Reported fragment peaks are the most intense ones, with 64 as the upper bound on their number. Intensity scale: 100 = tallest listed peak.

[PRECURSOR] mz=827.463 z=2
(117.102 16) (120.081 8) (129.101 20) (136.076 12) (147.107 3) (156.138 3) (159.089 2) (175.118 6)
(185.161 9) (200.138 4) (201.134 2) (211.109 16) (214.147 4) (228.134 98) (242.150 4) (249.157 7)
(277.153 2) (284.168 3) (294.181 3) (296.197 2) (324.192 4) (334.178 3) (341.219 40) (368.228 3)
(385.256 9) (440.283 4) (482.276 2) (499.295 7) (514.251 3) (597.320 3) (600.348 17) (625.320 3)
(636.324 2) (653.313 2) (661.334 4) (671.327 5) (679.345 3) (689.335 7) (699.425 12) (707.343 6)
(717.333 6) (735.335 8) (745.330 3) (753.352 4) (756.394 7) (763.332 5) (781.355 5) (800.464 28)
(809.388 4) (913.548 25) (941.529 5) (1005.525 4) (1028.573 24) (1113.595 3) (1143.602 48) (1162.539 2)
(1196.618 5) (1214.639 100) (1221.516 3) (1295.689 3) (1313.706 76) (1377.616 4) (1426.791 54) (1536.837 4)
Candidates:
* VQIVADDLTVTNPLR 0.99
Molecular formula: C72H124N20O24; Calculated mass: 1652.9097 Da; Share of listed intensity explained: 73%; Cleavages seen: 11 of 14; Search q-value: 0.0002; Specificity: one end was not made by the enzyme
Ions assigned:
| m/z | ion |
|---|---|
| 175.118 | y1 |
| 385.256 | y3 |
| 499.295 | y4 |
| 600.348 | y5 |
| 800.464 | y7 |
| 913.548 | y8 |
| 1028.573 | y9 |
| 1143.602 | y10 |
| 1214.639 | y11 |
| 1313.706 | y12 |
| 1426.791 | y13 |
| 228.134 | b2 |
| 341.219 | b3 |
| 440.283 | b4 |
| 368.228 | y3-NH3 |
| 482.276 | y4-NH3 |
| 1196.618 | y11-H2O |
| 1295.689 | y12-H2O |
| 1536.837 | y14-H2O |
| 211.109 | b2-NH3 |
| 324.192 | b3-NH3 |
| 200.138 | a2 |
| 242.150 | internal QI |

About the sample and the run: Enzyme used for proteolysis: trypsin.